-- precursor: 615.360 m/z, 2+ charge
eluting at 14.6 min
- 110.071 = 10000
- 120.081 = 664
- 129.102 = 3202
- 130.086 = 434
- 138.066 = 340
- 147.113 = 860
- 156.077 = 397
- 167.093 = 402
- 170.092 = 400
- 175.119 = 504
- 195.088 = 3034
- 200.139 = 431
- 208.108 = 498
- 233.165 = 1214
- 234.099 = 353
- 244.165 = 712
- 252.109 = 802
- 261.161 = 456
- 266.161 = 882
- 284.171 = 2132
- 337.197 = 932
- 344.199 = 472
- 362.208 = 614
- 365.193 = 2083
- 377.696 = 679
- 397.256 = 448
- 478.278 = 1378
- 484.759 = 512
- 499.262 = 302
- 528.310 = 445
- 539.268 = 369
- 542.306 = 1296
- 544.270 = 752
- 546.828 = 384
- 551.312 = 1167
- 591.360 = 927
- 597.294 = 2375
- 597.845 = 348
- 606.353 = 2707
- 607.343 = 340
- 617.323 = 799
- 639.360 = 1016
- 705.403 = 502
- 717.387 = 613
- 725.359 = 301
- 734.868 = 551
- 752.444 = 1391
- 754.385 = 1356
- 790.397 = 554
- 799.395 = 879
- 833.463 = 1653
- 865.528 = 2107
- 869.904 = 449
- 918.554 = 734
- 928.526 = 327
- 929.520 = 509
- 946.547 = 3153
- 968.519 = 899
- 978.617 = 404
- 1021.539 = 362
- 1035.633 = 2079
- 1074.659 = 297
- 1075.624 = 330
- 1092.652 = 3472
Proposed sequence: HGGIIINQLHK
Est. probability: 99%
Formula: C55H92N18O14 | Calculated mass: 1228.7040 Da | Explained intensity: 71% | Backbone bonds with an ion: 10 of 10 | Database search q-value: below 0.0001 | Source protein: Valine--tRNA ligase (valS, B2UMS7) | Stretches of unproven order: none
Labelled peaks: 110.071 is H immonium | 129.102 is y1-H2O | 130.086 is y1-NH3 | 147.113 is y1 | 167.093 is a2 | 195.088 is b2 | 234.099 is b3-H2O | 252.109 is b3 | 266.161 is y2-H2O | 284.171 is y2 | 337.197 is a4 | 344.199 is b7-H2O++ | 365.193 is b4 | 397.256 is y3 | 478.278 is b5 | 542.306 is b10++ | 546.828 is y10++ | 591.360 is b6 | 606.353 is precursor-H2O++ | 639.360 is y5 | 705.403 is b7 | 752.444 is y6 | 833.463 is b8 | 865.528 is y7 | 918.554 is a9 | 929.520 is b9-NH3 | 946.547 is b9 | 978.617 is y8 | 1035.633 is y9 | 1075.624 is y10-NH3 | 1092.652 is y10

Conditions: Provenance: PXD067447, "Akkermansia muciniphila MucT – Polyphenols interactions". organism=Akkermansia muciniphila ATCC BAA-835. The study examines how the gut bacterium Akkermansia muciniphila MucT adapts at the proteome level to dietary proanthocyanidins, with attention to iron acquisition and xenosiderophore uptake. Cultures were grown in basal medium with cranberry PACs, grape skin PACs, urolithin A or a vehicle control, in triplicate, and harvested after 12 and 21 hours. Recorded for this sample: strain: MucT (ATCC BAA-835); material: cells; medium: basal medium; treatment: vehicle control; time: 21 h. The peptides result from digestion with trypsin. Fragmentation was carried out by HCD, with Orbitrap Exploris 480 as the instrument.